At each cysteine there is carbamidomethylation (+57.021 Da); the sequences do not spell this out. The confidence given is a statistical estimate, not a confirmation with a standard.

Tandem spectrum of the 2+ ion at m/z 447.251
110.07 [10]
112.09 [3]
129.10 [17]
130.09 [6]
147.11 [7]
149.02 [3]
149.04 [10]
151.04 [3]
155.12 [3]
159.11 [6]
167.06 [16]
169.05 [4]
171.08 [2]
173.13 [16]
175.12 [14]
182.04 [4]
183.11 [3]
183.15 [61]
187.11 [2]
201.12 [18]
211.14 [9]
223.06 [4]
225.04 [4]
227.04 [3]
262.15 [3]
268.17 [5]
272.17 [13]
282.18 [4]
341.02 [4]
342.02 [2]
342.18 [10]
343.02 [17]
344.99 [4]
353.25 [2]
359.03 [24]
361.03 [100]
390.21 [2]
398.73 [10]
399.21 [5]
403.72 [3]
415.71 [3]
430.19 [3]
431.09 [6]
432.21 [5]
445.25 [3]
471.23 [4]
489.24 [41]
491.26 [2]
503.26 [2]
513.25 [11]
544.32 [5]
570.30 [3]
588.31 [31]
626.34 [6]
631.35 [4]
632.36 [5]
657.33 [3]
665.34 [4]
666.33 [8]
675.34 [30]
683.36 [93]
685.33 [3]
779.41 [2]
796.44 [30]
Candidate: PIGLNHSR
Posterior probability: 0.99
Other contenders: none in contention
Modifications: none; Species: Mus musculus; Precursor neutral mass: 892.487 Da; Residues whose order the peaks leave open: none
Peak annotations: y1 = 175.12, y2 = 262.15, y3 = 399.21, y4 = 513.25, y5 = 626.34, y6 = 683.36, y6 2+ = 342.18, y7 = 796.44, y7 2+ = 398.73, b2 = 211.14, b3 = 268.17, y6-H2O = 665.34, y6-NH3 = 666.33, y7-NH3 = 779.41, a2 = 183.15, imm H = 110.07, imm R-NH3 = 112.09

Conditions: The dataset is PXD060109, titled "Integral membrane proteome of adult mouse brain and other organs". The sample was prepared from Mus musculus. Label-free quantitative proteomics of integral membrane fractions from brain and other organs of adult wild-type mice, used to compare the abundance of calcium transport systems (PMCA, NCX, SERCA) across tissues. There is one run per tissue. The sample: genotype: wild type; material: kidney; extract: integral membrane fraction (carbonate-extracted); time: adult. The proteins had been digested by trypsin.